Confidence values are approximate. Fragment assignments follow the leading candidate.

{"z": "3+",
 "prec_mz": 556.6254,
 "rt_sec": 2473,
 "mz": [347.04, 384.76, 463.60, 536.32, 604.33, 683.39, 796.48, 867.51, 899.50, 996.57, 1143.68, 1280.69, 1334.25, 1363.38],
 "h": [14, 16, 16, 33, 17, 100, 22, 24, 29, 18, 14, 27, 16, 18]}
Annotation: {"536.32": "y4", "683.39": "y5", "796.48": "y6", "867.51": "y7"}
What it could be:
- VASAEDVEAIFTFLR: 0.90
Calculated mass: 1666.8566 Da; Precursor error: -1.4 ppm; Intensity explained: 49%; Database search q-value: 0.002; Observed mass: 1666.854 Da

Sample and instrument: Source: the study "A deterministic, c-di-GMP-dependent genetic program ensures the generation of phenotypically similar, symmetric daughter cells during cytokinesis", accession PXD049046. Taxon: Myxococcus xanthus. Experimental condition: material: cells; treatment: biotin 100 µM and cephalexin 35 µg/ml; time: 4 h; medium: 1% CTT liquid medium; extract: streptavidin enrichment of biotinylated proteins, on-bead tryptic digest. Enzyme used for proteolysis: trypsin. Mass spectrometer Orbitrap Exploris 480, fragmentation HCD.